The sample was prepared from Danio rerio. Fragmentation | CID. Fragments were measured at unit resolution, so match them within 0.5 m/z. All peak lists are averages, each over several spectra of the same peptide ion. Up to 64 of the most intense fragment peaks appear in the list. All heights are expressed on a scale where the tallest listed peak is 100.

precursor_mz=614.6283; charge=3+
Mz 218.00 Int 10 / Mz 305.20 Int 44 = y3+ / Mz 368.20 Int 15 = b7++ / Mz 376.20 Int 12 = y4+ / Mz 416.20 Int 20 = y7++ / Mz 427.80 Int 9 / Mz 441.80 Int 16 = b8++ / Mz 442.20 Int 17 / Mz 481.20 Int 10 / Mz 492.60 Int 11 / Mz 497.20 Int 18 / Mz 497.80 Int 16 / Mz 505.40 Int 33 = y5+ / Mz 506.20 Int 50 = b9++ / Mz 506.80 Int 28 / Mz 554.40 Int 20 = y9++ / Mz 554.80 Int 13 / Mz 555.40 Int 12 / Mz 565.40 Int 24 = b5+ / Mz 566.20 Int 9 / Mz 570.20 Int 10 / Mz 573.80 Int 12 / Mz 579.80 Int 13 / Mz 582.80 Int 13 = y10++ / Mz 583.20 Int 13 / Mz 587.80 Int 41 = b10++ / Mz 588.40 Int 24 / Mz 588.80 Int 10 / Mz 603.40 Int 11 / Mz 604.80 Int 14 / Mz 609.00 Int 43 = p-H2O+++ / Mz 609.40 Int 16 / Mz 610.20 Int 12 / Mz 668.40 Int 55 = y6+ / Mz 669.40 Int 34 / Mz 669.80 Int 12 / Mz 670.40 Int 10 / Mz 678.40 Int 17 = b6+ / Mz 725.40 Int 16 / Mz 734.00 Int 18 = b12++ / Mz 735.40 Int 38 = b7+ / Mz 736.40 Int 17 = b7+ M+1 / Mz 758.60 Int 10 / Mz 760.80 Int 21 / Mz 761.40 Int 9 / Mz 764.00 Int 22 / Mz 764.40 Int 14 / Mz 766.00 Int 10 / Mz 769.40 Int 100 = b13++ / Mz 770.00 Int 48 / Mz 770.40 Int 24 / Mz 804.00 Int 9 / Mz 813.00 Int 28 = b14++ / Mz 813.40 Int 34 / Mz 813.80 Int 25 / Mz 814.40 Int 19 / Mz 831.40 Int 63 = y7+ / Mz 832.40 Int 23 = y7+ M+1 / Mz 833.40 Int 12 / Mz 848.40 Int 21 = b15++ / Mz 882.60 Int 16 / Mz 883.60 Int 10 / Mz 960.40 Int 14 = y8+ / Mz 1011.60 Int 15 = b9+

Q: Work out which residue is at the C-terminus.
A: K (lysine).

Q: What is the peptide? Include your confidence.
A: HLADQLGFEYYEASAK - firm

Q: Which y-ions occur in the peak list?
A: y3, y4, y5, y6, y7, y8, y9 and y10.

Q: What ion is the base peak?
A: The ion b13++ gives the peak at m/z 769.40; it corresponds to the first 13 residues (HLADQLGFEYYEA), charge 2+.

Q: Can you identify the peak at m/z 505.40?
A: The ion y5+ accounts for m/z 505.40: the last 5 residues (EASAK), charge 1+.